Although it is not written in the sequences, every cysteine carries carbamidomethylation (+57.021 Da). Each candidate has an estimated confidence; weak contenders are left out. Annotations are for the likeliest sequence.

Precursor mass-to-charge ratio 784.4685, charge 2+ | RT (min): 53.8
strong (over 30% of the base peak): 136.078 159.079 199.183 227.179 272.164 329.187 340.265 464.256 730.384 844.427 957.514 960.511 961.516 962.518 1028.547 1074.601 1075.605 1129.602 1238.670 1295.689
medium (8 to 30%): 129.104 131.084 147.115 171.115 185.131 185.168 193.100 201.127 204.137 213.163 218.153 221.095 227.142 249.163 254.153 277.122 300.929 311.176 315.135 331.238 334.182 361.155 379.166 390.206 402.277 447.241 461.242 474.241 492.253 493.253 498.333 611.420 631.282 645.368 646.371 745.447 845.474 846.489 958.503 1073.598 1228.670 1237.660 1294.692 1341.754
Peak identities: b2 227.179, b3 340.265, y12 1129.602, y8 730.384, y9 844.427, a2 199.183, y10 957.514, y11 1028.547, y4 390.206, y13 1228.670, y1 147.115, y1-H2O 129.104, y14 1341.754, y5 461.242, internal AGEG 315.135, y2 204.137, b6 611.420
Rank 1: LILVTAINPTAAGEGK (prob. 0.99)
Mods: none
Molecular formula: C70H122N18O22
Precursor error: +15.5 ppm
Backbone bonds with an ion: 11 of 15
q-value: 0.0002
From protein: Formate--tetrahydrofolate ligase (fhs, A0A2X0RNJ5)
Species: Brochothrix thermosphacta
Neutral mass: 1566.922 Da
Another precursor seems to contribute: SALGYIDTVNEAIAK/2 at m/z 782.92, with b2 159.079, y2 218.153, b3 272.164, b4 329.187, y3 331.238, y4 402.277, b5 492.253, y6 645.368, y9 960.511, y10 1073.598

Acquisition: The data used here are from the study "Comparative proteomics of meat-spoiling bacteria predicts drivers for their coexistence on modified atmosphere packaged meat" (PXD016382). Recorded for this sample: material: bacterial cells; medium: meat simulation medium; time: exponential growth phase. Digestion of the proteins employed trypsin. The fragmentation method was HCD, and the measurements were made on Q Exactive HF-X.